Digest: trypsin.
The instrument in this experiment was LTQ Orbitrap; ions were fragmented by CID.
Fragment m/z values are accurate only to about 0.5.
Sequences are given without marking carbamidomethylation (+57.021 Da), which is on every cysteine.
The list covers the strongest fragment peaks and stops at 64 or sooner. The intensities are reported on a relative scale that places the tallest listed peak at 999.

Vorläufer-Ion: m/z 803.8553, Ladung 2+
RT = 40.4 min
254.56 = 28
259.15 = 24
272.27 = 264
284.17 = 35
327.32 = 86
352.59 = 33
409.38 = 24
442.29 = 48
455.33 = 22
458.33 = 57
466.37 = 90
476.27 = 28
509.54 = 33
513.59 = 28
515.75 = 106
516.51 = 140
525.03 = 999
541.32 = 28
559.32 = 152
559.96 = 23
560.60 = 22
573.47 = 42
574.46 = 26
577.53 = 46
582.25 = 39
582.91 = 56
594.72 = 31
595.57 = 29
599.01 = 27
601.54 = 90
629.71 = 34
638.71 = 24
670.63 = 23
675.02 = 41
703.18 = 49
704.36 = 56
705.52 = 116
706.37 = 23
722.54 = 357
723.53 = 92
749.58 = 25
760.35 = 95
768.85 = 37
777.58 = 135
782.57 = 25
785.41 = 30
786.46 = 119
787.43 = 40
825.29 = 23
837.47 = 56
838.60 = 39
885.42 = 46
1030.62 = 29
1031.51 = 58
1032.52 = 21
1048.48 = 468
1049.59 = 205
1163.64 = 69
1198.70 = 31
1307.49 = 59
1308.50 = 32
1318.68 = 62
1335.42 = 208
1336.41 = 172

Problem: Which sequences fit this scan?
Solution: [Gln->pyro-Glu]-QFGQDPNDQQGHPR (99%)

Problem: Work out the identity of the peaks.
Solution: 259.15: b2 | 272.27: y2 | 409.38: y3 | 466.37: y4 | 476.27: y8^2+ | 515.75: y9-H2O^2+ | 525.03: y9^2+ | 541.32: b5-H2O | 559.32: b5 | 675.02: y12^2+ | 704.36: y6-H2O | 705.52: y6-NH3 | 706.37: y6-NH3 M+1 | 722.54: y6 | 723.53: y6 M+1 | 837.47: y7 | 885.42: b8 | 1030.62: y9-H2O | 1031.51: y9-NH3 | 1032.52: y9-NH3 M+1 | 1048.48: y9 | 1049.59: y9 M+1 | 1163.64: y10 | 1198.70: b11 | 1318.68: b12-NH3

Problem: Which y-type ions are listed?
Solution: y2, y3, y4, y6, y7, y8, y9, y10 and y12.

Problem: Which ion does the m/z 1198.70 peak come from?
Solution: It is b11 at m/z 1198.70: the first 11 residues (QFGQDPNDQQG), charge 1+.

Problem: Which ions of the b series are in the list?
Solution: b2, b5, b8 and b11.

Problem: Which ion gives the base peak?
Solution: The peak at m/z 525.03 is assigned to y9^2+, which represents the last 9 residues (PNDQQGHPR), charge 2+.